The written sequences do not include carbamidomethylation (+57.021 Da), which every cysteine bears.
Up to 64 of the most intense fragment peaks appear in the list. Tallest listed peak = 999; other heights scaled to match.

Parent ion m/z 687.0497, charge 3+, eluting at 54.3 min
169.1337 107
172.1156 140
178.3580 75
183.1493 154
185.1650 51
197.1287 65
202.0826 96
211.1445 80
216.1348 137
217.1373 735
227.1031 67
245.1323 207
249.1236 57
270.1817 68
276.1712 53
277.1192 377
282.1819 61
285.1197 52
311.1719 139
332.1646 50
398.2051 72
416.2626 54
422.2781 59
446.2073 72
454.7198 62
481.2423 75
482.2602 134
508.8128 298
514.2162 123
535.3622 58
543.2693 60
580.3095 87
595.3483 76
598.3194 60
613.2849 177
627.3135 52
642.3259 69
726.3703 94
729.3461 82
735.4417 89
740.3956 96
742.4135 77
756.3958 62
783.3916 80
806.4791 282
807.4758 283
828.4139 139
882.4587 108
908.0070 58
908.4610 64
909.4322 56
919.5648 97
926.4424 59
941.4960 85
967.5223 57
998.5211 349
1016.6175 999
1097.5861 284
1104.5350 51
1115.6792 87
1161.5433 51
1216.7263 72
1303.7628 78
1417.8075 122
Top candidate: MISNPVNSTVPIAAEIFKK
Match confidence: near certain, 99%
Formula: C93H155N23O27S
Theoretical neutral mass: 2058.1183 Da
Precursor error: +4.3 ppm
Matched intensity: 59%
Backbone bonds with an ion: 13 of 18
Stretches of unproven order: M1-I2, P5-V6, A14-E15, F17-K19
Interpreted peaks: 169.1337 internal-PV-CO, 183.1493 internal-PI-CO, 197.1287 internal-PV, 202.0826 internal-SN, 211.1445 internal-PI, 217.1373 a2, 245.1323 b2, 276.1712 internal-FK, 282.1819 internal-PIA, 311.1719 internal-NPV, 332.1646 b3, 398.2051 internal-SNPV, 422.2781 y3, 446.2073 b4, 482.2602 internal-PIAAE, 508.8128 y9++, 535.3622 y4, 595.3483 internal-PIAAEI, 598.3194 internal-PVNSTV, 642.3259 b6, 735.4417 y6, 806.4791 y7, 807.4758 y15++, 908.0070 y17++, 919.5648 y8, 926.4424 b9-H2O, 1016.6175 y9, 1115.6792 y10, 1216.7263 y11, 1303.7628 y12, 1417.8075 y13

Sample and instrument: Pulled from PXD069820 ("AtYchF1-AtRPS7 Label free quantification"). Origin (species): Arabidopsis thaliana. Experimental condition: material: whole seedlings; time: 11 days old. Proteins were digested with trypsin. Acquisition details: instrument Orbitrap Fusion Lumos, fragmentation HCD.